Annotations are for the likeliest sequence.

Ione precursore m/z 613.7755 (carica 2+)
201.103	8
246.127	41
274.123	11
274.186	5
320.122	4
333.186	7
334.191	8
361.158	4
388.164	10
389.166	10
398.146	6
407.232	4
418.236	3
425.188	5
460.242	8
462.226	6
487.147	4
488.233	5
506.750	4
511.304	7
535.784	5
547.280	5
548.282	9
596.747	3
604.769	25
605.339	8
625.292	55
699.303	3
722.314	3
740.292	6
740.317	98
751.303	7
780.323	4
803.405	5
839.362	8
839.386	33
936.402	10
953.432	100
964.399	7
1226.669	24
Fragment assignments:
  333.19 y(3)+ +SAR
  462.23 y(4)+ +E
  625.29 y(5)+ +Y
  740.32 y(6)+ +D
  839.39 y(7)+ +V
  953.43 y(8)+ +N
  274.12 b(2)+ +C[+57.0215]I
  388.16 b(3)+ +N
  722.31 y(6)-H2O+
  936.40 y(8)-NH3+
  246.13 a(2)+
  604.77 prec-H2O++
Candidate: C[+57.0215]INVDYESAR
Estimated probability: 99%
Molecular formula: C50H79N15O19S
Share of listed intensity explained: 69%
Species: Saccharomyces cerevisiae
Measured neutral mass: 1225.536 Da

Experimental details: The sample was sourced from Saccharomyces cerevisiae. Conditions of this sample: strain: BY4741; material: isolated vacuoles; genotype: vps35 deletion; time: stationary phase. Proteins were digested with trypsin. Measurements were performed with timsTOF Pro as the instrument.